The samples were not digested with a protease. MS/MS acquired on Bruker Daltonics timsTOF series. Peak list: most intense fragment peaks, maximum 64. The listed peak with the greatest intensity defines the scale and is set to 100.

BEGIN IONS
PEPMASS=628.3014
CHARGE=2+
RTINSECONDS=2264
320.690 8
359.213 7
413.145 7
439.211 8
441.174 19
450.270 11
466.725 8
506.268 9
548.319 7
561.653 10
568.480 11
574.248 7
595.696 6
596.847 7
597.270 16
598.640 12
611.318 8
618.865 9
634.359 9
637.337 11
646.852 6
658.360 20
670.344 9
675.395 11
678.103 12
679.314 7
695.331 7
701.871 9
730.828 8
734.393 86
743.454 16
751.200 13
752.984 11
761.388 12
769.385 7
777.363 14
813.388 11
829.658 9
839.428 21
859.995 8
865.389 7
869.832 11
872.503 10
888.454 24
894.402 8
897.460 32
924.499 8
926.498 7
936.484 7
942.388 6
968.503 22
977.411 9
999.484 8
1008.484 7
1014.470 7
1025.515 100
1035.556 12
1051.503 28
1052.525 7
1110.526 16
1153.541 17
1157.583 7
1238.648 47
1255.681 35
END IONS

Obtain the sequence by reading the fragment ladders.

For precursor m/z 628.3014 and charge 2+: neutral mass 1254.588 Da.

y ions: C-terminus first, starting mass water plus a proton (19.018):
y ion 637.337: +618.319 = residues left unassigned
y ion 734.393: +97.056 = P
y ion 897.460: +163.067 = Y
y ion 968.503: +71.043 = A
y ion 1025.515: +57.012 = G
Step from the last y ion to MH+: 230.08 = a gap that fits E + T (order open)

Reading the b ions from the N-terminus, with a proton (1.007) as the start:
b ion 888.454: +887.447 = residues left unassigned
b ion 1051.503: +163.049 = Y
Delta (MH+ - H2O - last b): 186.08 = W

Given the precursor mass, the b ion at 888.454 and the y ion at 637.337 break bonds that are 269.19 apart: a gap that fits L/I + R (order open)

The steps fix [230.08 Da]GAYP[269.19 Da]YW, where a mass stands for residues that they leave open.

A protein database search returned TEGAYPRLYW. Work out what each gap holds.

230.08 = TE (calculated 230.090)
269.19 = RL (calculated 269.185)
Peptide mass: 1254.603 Da (calculated).

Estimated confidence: near certain, 99%
Identified fragments:
637.337	y4+
734.393	y5+
888.454	b8+
897.460	y6+
968.503	y7+
1008.484	y8-NH3+
1025.515	y8+
1051.503	b9+